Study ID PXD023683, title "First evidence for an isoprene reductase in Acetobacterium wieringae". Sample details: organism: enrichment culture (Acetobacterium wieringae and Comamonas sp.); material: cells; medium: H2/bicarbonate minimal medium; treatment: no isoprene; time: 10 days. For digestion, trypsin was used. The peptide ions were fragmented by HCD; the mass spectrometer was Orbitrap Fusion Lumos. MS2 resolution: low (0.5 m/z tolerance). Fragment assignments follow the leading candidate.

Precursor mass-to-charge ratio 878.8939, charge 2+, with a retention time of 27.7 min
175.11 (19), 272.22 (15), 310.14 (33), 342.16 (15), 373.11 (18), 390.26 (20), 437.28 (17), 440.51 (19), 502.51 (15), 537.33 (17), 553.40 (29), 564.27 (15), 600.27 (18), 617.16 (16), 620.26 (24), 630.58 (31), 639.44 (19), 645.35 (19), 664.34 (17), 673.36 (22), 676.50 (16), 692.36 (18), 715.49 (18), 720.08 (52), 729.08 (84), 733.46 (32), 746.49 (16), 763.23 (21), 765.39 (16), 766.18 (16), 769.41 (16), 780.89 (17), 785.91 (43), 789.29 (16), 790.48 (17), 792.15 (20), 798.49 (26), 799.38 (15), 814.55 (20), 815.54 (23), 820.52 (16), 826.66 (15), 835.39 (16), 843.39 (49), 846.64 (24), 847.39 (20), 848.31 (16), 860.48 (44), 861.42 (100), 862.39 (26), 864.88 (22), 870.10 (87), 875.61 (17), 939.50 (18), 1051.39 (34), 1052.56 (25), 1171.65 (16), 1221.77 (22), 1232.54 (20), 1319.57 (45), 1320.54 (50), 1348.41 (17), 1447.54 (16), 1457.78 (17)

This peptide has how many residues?
The peptide is 15 residues long.

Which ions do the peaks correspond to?
310.14 → y2
373.11 → b4
639.44 → b11^2
645.35 → a6
673.36 → b6
785.91 → y13^2
820.52 → y7
843.39 → y14^2
870.10 → precursor-H2O^2
1051.39 → b9
1052.56 → b9+i
1221.77 → y10
1348.41 → b12
1447.54 → b13

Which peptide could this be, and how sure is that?
- ADGEYHTYNPEAVYK - very high

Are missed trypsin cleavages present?
No.

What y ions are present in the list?
y2, y7, y10, y13 and y14.

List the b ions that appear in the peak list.
b4, b6, b9, b11, b12 and b13.

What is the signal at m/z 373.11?
The peak at m/z 373.11 is b4: the first 4 residues (ADGE), charge 1+.